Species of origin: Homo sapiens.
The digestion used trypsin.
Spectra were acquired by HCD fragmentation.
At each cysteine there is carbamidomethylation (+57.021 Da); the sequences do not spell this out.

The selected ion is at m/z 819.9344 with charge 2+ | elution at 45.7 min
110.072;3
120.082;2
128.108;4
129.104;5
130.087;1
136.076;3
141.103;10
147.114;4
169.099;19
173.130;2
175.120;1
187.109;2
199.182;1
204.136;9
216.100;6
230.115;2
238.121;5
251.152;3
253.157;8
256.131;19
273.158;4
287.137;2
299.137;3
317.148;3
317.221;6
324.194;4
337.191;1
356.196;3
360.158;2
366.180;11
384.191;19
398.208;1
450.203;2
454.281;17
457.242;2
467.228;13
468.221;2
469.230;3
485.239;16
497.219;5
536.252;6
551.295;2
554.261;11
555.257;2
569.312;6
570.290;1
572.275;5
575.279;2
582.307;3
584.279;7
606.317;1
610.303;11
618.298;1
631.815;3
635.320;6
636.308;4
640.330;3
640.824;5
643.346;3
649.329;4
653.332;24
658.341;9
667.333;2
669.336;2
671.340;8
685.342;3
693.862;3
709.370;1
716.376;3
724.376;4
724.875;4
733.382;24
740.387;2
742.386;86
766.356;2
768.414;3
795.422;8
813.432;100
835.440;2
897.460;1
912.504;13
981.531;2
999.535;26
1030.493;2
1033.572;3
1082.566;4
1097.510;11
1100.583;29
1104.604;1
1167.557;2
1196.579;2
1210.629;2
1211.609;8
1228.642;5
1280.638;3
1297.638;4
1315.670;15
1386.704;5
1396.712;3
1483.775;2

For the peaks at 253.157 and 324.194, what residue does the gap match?
A difference of 71.037 is observed; it matches alanine (A), residue mass 71.037.

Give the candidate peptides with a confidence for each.
[Acetyl]-IPASQTSVPFDHLGK
Match confidence: 99%

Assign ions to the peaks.
110.072 -> imm H, 120.082 -> imm F, 128.108 -> a(1), 129.104 -> y(1)-H2O, 130.087 -> y(1)-NH3, 141.103 -> int PA-CO, 147.114 -> y(1), 169.099 -> int PA, 187.109 -> y(2)-NH3, 204.136 -> y(2), 216.100 -> int SQ, 230.115 -> int QT, 238.121 -> int PAS-H2O, 251.152 -> int HL, 253.157 -> b(2), 256.131 -> int PAS, 287.137 -> int ASQ, 299.137 -> int SQT-H2O, 317.148 -> int SQT, 317.221 -> y(3), 324.194 -> b(3), 360.158 -> int PFD, 366.180 -> int DHL, 384.191 -> int PASQ, 454.281 -> y(4), 485.239 -> int PASQT, 497.219 -> int PFDH, 551.295 -> y(5)-H2O, 569.312 -> y(5), 572.275 -> int PASQTS, 606.317 -> y(11)-NH3++, 610.303 -> int PFDHL, 640.330 -> b(6), 649.329 -> y(12)-H2O++, 658.341 -> y(12)++, 685.342 -> y(13)-NH3++, 693.862 -> y(13)++, 709.370 -> b(13)-H2O++, 716.376 -> y(6), 733.382 -> y(14)-H2O++, 742.386 -> y(14)++, 795.422 -> y(7)-H2O, 813.432 -> y(7), 912.504 -> y(8), 981.531 -> y(9)-H2O, 999.535 -> y(9), 1082.566 -> y(10)-H2O, 1100.583 -> y(10), 1210.629 -> y(11)-H2O, 1211.609 -> y(11)-NH3, 1228.642 -> y(11), 1315.670 -> y(12), 1386.704 -> y(13), 1483.775 -> y(14)